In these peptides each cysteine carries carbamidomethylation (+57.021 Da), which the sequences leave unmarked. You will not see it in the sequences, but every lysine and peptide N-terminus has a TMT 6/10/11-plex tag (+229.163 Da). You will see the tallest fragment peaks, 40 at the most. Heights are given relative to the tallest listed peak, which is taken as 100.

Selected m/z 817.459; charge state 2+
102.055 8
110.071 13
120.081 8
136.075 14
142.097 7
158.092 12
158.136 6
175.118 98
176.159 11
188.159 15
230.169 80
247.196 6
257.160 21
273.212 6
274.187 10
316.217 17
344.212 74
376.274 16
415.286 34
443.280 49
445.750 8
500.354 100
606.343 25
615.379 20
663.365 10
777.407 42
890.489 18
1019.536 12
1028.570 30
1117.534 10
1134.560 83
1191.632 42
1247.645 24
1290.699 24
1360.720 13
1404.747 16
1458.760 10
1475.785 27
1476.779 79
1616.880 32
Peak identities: 175.118 y1; 274.187 y2; 500.354 y4; 615.379 y5; 1028.570 y9; 1191.632 y10; 1290.699 y11; 344.212 b1; 443.280 b2; 606.343 b3; 663.365 b4; 777.407 b5; 890.489 b6; 1019.536 b7; 1134.560 b8; 1247.645 b9; 1360.720 b10; 158.092 y1-NH3; 257.160 y2-NH3; 1117.534 b8-NH3; 316.217 a1; 415.286 a2; 102.055 immonium E; 136.075 immonium Y; 230.169 tag ion
Match: NVYGNIEDIIVR
Estimated confidence: very strong, 99%
Modifications: only the fixed ones | Elemental formula: C70[13C]4H121N18[15N]O22 | Explained intensity: 77% | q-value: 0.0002 | From protein: Alkylglycerone-phosphate synthase (NEMVEDRAFT_v1g240794, A7RUJ7) | Residues: 275-286 | Taxon: Nematostella vectensis

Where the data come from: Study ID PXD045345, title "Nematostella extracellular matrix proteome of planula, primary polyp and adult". Sample species: Nematostella vectensis. Sample conditions: material: decellularized mesoglea (extracellular matrix). Digest: trypsin. The spectra were recorded on Q Exactive.